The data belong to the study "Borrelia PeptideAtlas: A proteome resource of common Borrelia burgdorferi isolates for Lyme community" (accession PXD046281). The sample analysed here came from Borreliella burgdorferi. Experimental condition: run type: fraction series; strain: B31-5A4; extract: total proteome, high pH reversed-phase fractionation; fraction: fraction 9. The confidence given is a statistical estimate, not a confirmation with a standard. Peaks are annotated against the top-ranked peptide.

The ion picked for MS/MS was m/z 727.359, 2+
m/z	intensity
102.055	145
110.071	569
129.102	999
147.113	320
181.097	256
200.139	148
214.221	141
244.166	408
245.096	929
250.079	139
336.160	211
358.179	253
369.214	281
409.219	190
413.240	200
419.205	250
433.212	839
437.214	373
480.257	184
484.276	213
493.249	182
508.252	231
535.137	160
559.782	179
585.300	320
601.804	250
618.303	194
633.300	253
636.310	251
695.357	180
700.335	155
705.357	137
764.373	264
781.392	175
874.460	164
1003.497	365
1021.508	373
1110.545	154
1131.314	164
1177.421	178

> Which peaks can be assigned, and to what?
336.160: y3; 433.212: y4; 437.214: b4; 508.252: b5; 636.310: b6; 764.373: b7; 1021.508: b9; 559.782: b10 2+; 633.300: b11 2+; 369.214: y4-CH4SO; 419.205: b4-H2O; 618.303: b6-H2O; 874.460: b8-H2O; 1003.497: b9-H2O; 102.055: a1; 409.219: a4; 480.257: a5; 695.357: precursor-CH4SO 2+; 245.096: int PM(+15.99); 358.179: int PM(+15.99)I; 110.071: immonium H

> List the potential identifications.
- EGIHAQQKEPM(+15.99)IG, secure

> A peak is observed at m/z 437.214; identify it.
m/z 437.214 is due to b4, that is, the first 4 residues (EGIH), charge 1+.

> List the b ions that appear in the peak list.
b4, b5, b6, b7, b9, b10 and b11.

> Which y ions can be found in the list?
y3 and y4.